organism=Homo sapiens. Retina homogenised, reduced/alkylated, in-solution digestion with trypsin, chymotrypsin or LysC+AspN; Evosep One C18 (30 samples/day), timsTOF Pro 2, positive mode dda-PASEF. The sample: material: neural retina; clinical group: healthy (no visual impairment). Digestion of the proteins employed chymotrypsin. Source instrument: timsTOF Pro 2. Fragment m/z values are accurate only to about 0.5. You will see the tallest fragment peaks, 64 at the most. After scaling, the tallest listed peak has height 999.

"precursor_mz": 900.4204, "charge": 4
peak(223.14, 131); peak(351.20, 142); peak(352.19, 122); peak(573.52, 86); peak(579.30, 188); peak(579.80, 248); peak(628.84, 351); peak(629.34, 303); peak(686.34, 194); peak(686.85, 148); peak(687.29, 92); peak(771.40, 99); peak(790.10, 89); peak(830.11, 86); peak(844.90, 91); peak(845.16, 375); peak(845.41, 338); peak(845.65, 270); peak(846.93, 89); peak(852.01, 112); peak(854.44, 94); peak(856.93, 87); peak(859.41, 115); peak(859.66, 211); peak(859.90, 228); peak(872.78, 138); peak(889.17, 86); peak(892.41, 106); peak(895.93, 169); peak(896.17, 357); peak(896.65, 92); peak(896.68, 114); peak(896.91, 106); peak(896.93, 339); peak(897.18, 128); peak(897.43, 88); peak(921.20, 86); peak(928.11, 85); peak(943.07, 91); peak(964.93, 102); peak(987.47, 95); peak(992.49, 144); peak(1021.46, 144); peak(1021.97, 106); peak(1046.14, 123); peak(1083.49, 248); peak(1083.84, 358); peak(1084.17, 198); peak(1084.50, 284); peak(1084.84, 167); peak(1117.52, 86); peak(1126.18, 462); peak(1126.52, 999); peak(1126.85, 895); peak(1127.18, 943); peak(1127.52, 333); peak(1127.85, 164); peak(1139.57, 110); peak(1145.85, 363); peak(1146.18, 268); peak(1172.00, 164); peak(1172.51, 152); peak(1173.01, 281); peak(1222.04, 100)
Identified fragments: y2 223.14 | y3 351.20 | y16(2+) 964.93 | y17(2+) 1021.46 | y20(2+) 1172.00 | y21(2+) 1222.04 | b11(2+) 579.30 | b12(2+) 628.84 | b13(2+) 686.34 | b18(2+) 943.07 | b28(3+) 1046.14 | b29(3+) 1083.84 | b30(3+) 1126.52 | b9-18 897.43 | b19(2+) or b27(3+) 992.49 | parent-18(4+) 896.17
Rank 1: AKGHYTEGAELVDSVLDVVRKESESC[Carbamidomethyl]DC[Carbamidomethyl]LQGF
ID confidence: 90%
Mods: carbamidomethylation on C26 and carbamidomethylation on C28
Matched intensity: 27%
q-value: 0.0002
Stretches of unproven order: A1-L11, S14-V15, D17-V18, V19-C28, G31-F32